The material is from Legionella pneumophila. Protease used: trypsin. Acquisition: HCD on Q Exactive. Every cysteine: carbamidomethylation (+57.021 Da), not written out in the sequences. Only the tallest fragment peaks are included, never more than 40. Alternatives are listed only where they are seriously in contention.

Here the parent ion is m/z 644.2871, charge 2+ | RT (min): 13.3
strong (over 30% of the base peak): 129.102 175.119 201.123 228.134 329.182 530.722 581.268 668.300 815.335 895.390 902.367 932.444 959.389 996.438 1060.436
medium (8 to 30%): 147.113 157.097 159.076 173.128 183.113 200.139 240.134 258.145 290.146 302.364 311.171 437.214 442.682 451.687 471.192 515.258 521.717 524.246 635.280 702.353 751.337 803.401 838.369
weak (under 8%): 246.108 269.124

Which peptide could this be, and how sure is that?
AGVTGSM(ox)SGSFDR - 99%

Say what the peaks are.
y1 = 175.12 | y2 = 290.15 | y3 = 437.21 | y4 = 524.25 | y5 = 581.27 | y6 = 668.30 | y7 = 815.34 | y8 = 902.37 | y8 2+ = 451.69 | y9 = 959.39 | y10 = 1060.44 | y10 2+ = 530.72 | b3 = 228.13 | b4 = 329.18 | y7-CH4SO = 751.34 | y8-CH4SO = 838.37 | y8-H2O 2+ = 442.68 | y9-CH4SO = 895.39 | y9-H2O 2+ = 471.19 | y10-CH4SO = 996.44 | y10-H2O 2+ = 521.72 | b4-H2O = 311.17 | a3 = 200.14 | p-H2O 2+ = 635.28 | GV-CO internal = 129.10 | GV internal = 157.10 | TG internal = 159.08 | VT-CO internal = 173.13 | VT-H2O internal = 183.11 | VT internal = 201.12 | GVT-H2O internal = 240.13 | TGS internal = 246.11 | GVT internal = 258.15

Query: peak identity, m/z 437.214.
mz=437.214; ion=y3; description=the last 3 residues (FDR), charge 1+

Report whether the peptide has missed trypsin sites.
No missed sites.

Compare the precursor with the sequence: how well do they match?
By calculation the m/z is 644.2853, which means an error of +2.7 ppm.